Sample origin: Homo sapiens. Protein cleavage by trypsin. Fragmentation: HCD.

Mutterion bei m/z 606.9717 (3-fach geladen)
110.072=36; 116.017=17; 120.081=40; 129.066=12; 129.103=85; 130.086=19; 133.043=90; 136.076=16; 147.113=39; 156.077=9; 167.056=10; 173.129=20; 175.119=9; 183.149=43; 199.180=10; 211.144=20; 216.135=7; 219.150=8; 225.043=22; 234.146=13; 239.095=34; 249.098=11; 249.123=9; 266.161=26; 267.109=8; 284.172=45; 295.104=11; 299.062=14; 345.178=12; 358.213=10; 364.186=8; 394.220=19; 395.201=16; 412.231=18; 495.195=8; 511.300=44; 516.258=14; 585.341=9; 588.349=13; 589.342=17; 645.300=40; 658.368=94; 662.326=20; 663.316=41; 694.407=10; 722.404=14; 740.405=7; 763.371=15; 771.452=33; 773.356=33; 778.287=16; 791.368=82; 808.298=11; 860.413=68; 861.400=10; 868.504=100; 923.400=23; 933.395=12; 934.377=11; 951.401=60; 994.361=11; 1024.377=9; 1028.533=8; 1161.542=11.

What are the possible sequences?
EFRTEQC[Carbamidomethyl]PLFVQHK [0.99]

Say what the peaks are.
147.11 → y1
284.17 → y2
412.23 → y3
511.30 → y4
658.37 → y5
771.45 → y6
868.50 → y7
1028.53 → y8
663.32 → b5
791.37 → b6
951.40 → b7
1161.54 → b9
129.10 → y1-H2O
130.09 → y1-NH3
266.16 → y2-H2O
394.22 → y3-H2O
395.20 → y3-NH3
516.26 → b4-H2O
645.30 → b5-H2O
773.36 → b6-H2O
933.40 → b7-H2O
934.38 → b7-NH3
249.12 → a2
763.37 → a6
923.40 → a7
183.15 → int. PL-CO
211.14 → int. PL
358.21 → int. PLF
585.34 → int. PLFVQ
722.40 → int. PLFVQH
110.07 → immonium H
120.08 → immonium F
133.04 → immonium C(cam)

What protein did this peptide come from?
RING finger protein unkempt homolog (UNK, Q9C0B0), residues 39 to 52.

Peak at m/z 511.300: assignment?
m/z: 511.300 | Ion: y4 | Description: the last 4 residues (VQHK), charge 1+